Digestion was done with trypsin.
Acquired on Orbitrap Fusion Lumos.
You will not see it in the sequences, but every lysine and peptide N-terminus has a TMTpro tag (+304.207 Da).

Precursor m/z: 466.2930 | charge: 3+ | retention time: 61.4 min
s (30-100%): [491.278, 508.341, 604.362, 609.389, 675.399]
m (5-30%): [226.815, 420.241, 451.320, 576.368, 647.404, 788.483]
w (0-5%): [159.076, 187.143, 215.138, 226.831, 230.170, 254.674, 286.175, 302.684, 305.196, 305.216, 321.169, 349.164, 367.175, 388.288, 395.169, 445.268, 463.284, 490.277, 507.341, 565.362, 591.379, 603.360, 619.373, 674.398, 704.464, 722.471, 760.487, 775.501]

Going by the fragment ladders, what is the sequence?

A neutral mass of 1395.857 Da follows from the precursor at m/z 466.2930 with charge 3+.

The y series goes from the C-terminus, and its starting value is water plus a proton (19.018):
y1 451.320: +432.302 = K(+304.21)
y2 508.341: +57.021 = G
y3 609.389: +101.048 = T
y4 722.471: +113.082 = L/I
What is left from the last y ion to MH+: 674.39 = unidentified residues

b-ion ladder, read starting at the N-terminus, from a single proton (1.007):
b1 420.241: +419.234 = D with the terminal +304.21
b2 491.278: +71.037 = A
b3 604.362: +113.084 = L/I
b4 675.399: +71.037 = A
b5 788.483: +113.084 = L/I
Final b -> MH+ less water: 590.37 = unidentified residues

DALAITGK is the matched peptide, and its calculated mass is 1395.858 Da. The mass differences alone cannot distinguish L from I.

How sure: 99%
Matched peaks:
- internal TG, 159.076
- internal IT-CO, 187.143
- internal IT, 215.138
- y2++, 254.674
- internal AIT, 286.175
- y3++, 305.196
- whole tag, 305.216
- b1+, 420.241
- y1+, 451.320
- a2+, 463.284
- b2+, 491.278
- y2+, 508.341
- a3+, 576.368
- y3-H2O+, 591.379
- b3+, 604.362
- y3+, 609.389
- a4+, 647.404
- b4+, 675.399
- y4-H2O+, 704.464
- y4+, 722.471
- a5+, 760.487
- y5-H2O+, 775.501
- b5+, 788.483